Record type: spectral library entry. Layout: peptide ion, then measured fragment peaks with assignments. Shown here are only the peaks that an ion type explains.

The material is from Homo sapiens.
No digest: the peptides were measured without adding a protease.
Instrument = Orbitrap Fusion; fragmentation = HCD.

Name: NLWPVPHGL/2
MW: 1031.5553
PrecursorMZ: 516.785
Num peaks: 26
86.096 46 L/I immonium
110.071 11 H immonium
132.102 6 y1
159.091 74 W immonium
169.133 4 internal PV-CO
195.087 3 internal HG
197.128 4 internal PV
200.139 67 a2
207.124 7 internal PH-CO
228.134 36 b2
235.119 31 internal PH
292.141 3 internal PHG
310.182 3 y6++
326.182 16 y3
383.206 3 internal WPV
397.187 2 b3-NH3
403.222 17 y7++
405.225 24 y4-H2O
414.214 52 b3
423.235 42 y4
431.240 3 internal PVPH
507.776 2 precursor-H2O++
508.271 2 precursor-NH3++
522.304 4 y5
619.357 100 y6
805.436 39 y7
Estimated probability: 99%

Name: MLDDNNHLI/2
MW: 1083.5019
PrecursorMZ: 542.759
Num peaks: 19
86.097 37 L/I immonium
104.054 57 M immonium
110.072 33 H immonium
132.103 4 y1
217.139 100 a2
223.157 5 internal HL-CO
245.134 31 b2
251.153 6 internal HL
252.112 4 internal NH
360.162 6 b3
382.249 9 y3
477.214 7 b8++
481.184 4 internal DNNH
610.336 7 y5
725.365 12 y6
822.382 10 y7-H2O
823.372 7 y7-NH3
840.393 82 y7
953.478 26 y8
Estimated probability: 99%

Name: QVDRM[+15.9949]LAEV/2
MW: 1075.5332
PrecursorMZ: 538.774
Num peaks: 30
84.044 23 E-H2O immonium
86.096 53 L/I immonium
101.071 11 a1
102.055 20 E immonium
118.086 30 y1
200.140 28 a2
201.088 11 internal AE
228.135 9 b2
229.119 45 y2-H2O
247.129 16 y2
314.648 8 b5-H2O++
371.190 8 b6-H2O++
406.709 8 b7-H2O++
407.202 10 b7-NH3++
415.714 9 b7++
471.229 21 b8-H2O++
471.725 14 b8-NH3++
480.235 57 b8++
482.236 29 b4-NH3
529.770 100 precursor-H2O++
629.272 32 b5-NH3
742.356 25 b6-NH3
759.381 12 b6
766.421 8 b7-CH4SO
785.415 15 y7-CH4SO
813.393 29 b7-NH3
830.419 38 b7
849.415 20 y7
942.434 17 b8-NH3
959.460 18 b8
Estimated probability: 99%